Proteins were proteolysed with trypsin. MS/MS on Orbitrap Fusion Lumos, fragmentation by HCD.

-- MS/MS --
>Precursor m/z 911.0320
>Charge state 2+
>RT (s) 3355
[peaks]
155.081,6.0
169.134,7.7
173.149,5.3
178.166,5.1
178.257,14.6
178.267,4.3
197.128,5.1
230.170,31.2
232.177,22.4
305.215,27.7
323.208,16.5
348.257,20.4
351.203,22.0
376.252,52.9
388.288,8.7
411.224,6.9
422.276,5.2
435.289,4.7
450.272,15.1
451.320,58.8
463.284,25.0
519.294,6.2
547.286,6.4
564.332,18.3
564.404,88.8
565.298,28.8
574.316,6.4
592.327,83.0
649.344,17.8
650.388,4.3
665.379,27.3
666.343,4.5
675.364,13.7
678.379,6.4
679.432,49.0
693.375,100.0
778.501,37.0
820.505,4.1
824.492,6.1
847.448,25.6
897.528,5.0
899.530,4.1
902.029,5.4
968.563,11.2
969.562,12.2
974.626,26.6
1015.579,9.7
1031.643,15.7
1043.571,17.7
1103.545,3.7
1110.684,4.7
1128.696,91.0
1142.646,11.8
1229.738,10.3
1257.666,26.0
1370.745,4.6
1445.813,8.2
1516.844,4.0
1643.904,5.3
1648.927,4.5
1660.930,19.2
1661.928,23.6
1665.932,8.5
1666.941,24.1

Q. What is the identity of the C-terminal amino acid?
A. Lysine, i.e. K.

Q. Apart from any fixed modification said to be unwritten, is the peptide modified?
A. Yes, it has a TMTpro tag on the N-terminus and a TMTpro tag on K12.

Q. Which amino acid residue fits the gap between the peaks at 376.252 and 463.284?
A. Here the gap is 87.032, a match for serine (S) with its residue mass of 87.032.

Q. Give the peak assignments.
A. 451.320 is y1 +K(tmtpro), 564.404 is y2 +L, 679.432 is y3 +D, 778.501 is y4 +V, 974.626 is y6 +PV, 1031.643 is y7 +G, 1128.696 is y8 +P, 1229.738 is y9 +T, 1445.813 is y11 +SE, 376.252 is b1 +(tmtpro)-A, 463.284 is b2 +S, 592.327 is b3 +E, 693.375 is b4 +T, 847.448 is b6 +PG, 1043.571 is b8 +PV, 1142.646 is b9 +V, 1257.666 is b10 +D, 1370.745 is b11 +L, 1110.684 is y8-H2O, 574.316 is b3-H2O, 675.364 is b4-H2O, 348.257 is a1, 435.289 is a2, 564.332 is a3, 665.379 is a4, 1015.579 is a8, 902.029 is parent-H2O++, 155.081 is internal PG, 169.134 is internal PV-CO, 197.128 is internal PV, 351.203 is internal PGPV, 411.224 is internal PVVD, 450.272 is internal PGPVV, 565.298 is internal PGPVVD, 305.215 is tag ion

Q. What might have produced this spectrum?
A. {"(tmtpro)-ASETPGPVVDLK(tmtpro)": "confident, 99%"}

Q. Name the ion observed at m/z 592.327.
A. m/z 592.327 corresponds to b3, i.e. the first 3 residues (ASE), charge 1+.